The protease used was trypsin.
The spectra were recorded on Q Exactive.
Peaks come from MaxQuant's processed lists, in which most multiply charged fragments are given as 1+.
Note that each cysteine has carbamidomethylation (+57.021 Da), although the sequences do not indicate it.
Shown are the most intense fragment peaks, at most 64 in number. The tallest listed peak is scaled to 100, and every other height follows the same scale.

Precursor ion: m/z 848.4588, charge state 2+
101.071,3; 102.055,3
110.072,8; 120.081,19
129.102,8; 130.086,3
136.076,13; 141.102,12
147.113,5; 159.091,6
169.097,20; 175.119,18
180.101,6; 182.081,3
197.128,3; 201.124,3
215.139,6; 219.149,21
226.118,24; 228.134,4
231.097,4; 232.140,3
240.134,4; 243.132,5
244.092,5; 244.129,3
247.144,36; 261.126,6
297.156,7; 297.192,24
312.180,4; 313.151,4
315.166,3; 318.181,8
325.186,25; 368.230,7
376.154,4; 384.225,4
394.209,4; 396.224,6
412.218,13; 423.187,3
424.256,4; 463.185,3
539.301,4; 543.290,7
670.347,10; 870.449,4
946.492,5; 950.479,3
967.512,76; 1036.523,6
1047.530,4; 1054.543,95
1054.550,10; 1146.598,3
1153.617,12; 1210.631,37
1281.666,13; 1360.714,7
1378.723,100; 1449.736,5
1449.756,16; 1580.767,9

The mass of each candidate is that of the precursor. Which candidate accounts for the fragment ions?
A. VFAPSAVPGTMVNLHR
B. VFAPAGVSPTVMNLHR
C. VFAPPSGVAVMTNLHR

The answer is VFAPAGVSPTVMNLHR, option B. Number of matched b and y ions: 9 for A, 15 for B and 9 for C.

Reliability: 0.90
Labelled peaks:
| m/z | ion |
|---|---|
| 175.119 | y1+ |
| 312.180 | y2+ |
| 539.301 | y4+ |
| 670.347 | y5+ |
| 870.449 | y7+ |
| 967.512 | y8+ |
| 1054.543 | y9+ |
| 1153.617 | y10+ |
| 1210.631 | y11+ |
| 1281.666 | y12+ |
| 1378.723 | y13+ |
| 1449.756 | y14+ |
| 247.144 | b2+ |
| 318.181 | b3+ |
| 543.290 | b6+ |
| 950.479 | y8-NH3+ |
| 1036.523 | y9-H2O+ |
| 1360.714 | y13-H2O+ |
| 219.149 | a2+ |
| 141.102 | int. AP-CO |
| 169.097 | int. AP |
| 201.124 | int. TV |
| 226.118 | int. PAG |
| 228.134 | int. NL |
| 240.134 | int. APA |
| 244.129 | int. GVS |
| 297.156 | int. APAG |
| 315.166 | int. AGVS |
| 325.186 | int. PAGV |
| 412.218 | int. PAGVS |
| 110.072 | immonium H |
| 120.081 | immonium F |